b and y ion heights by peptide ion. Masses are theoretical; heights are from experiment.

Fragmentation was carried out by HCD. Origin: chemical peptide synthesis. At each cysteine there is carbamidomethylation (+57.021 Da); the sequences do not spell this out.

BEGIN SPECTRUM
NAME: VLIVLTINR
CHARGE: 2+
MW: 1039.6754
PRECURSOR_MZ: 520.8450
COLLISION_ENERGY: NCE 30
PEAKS
213.16 ... 1.00 b2
326.24 ... 0.38 b3
402.25 ... 0.08 y3
425.31 ... 0.09 b4
503.29 ... 0.44 y4
616.38 ... 0.85 y5
715.45 ... 0.95 y6
828.53 ... 0.87 y7
941.61 ... 0.09 y8
END SPECTRUM

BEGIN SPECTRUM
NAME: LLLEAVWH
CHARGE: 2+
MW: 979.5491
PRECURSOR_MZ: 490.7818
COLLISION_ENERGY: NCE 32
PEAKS
156.08 ... 0.81 y1
227.18 ... 0.73 b2
342.16 ... 1.00 y2
377.70 ... 0.04 y6 2+
441.22 ... 0.18 y3
512.26 ... 0.38 y4
641.30 ... 0.39 y5
754.39 ... 0.70 y6
867.47 ... 0.10 y7
END SPECTRUM

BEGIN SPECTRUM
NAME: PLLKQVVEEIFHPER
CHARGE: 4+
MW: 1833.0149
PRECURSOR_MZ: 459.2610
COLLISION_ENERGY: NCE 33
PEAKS
175.12 ... 0.20 y1
201.11 ... 0.03 y3 2+
211.14 ... 0.24 b2
229.12 ... 0.12 y5 3+
269.64 ... 0.17 y4 2+
290.69 ... 0.04 b5 2+
304.16 ... 0.05 y2
324.23 ... 0.11 b3
340.23 ... 0.06 b6 2+
343.17 ... 0.09 y5 2+
389.76 ... 0.01 b7 2+
399.72 ... 0.08 y6 2+
401.21 ... 1.00 y3
452.32 ... 0.08 b4
454.28 ... 0.02 b8 2+
464.24 ... 0.09 y7 2+
504.27 ... 0.07 y12 3+
518.81 ... 0.04 b9 2+
528.76 ... 0.15 y8 2+
538.27 ... 0.43 y4
541.97 ... 0.02 y13 3+
578.29 ... 0.11 y9 2+
579.66 ... 0.02 y14 3+
580.38 ... 0.07 b5
627.83 ... 0.06 y10 2+
679.45 ... 0.09 b6
685.34 ... 0.41 y5
691.86 ... 0.03 y11 2+
755.90 ... 0.03 y12 2+
798.43 ... 0.14 y6
907.56 ... 0.01 b8
927.47 ... 0.12 y7
1036.60 ... 0.03 b9
1056.51 ... 0.12 y8
1155.58 ... 0.06 y9
1254.65 ... 0.02 y10
END SPECTRUM

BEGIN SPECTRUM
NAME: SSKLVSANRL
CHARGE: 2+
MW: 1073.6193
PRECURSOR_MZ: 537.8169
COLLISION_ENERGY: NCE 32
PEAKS
303.17 ... 0.13 b3
402.25 ... 0.05 y3
416.25 ... 0.30 b4
450.78 ... 0.17 y8 2+
472.27 ... 0.02 b9 2+
473.28 ... 0.11 y4
494.30 ... 0.03 y9 2+
515.32 ... 0.06 b5
560.32 ... 0.67 y5
659.38 ... 1.00 y6
772.47 ... 0.71 y7
900.56 ... 0.06 y8
END SPECTRUM

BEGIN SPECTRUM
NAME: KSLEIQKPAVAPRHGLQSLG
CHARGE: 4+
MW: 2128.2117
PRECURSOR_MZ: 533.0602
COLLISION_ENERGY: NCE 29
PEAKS
189.12 ... 0.19 y2
216.13 ... 0.03 b2
276.16 ... 0.05 y3
434.91 ... 0.01 y13 3+
458.26 ... 0.05 b4
498.30 ... 0.03 b9 2+
519.31 ... 0.03 b14 3+
538.31 ... 0.06 b15 3+
547.83 ... 0.03 b10 2+
571.34 ... 0.08 b5
576.01 ... 0.32 b16 3+
583.35 ... 0.04 b11 2+
618.70 ... 0.68 b17 3+
638.70 ... 0.08 y18 3+
647.71 ... 1.00 b18 3+
651.87 ... 0.16 y13 2+
667.71 ... 0.03 y19 3+
699.40 ... 0.12 b6
711.38 ... 0.03 y7
806.97 ... 0.01 b15 2+
827.50 ... 0.08 b7
863.51 ... 0.12 b16 2+
927.54 ... 0.03 b17 2+
1027.60 ... 0.01 b19 2+
END SPECTRUM

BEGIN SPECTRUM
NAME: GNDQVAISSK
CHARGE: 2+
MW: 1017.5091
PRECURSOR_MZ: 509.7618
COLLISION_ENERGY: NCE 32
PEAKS
147.11 ... 0.14 y1
172.07 ... 0.36 b2
234.14 ... 0.24 y2
287.10 ... 0.28 b3
321.18 ... 0.90 y3
434.26 ... 0.33 y4
505.30 ... 1.00 y5
514.23 ... 0.02 b5
604.37 ... 0.76 y6
732.43 ... 0.16 y7
847.45 ... 0.41 y8
END SPECTRUM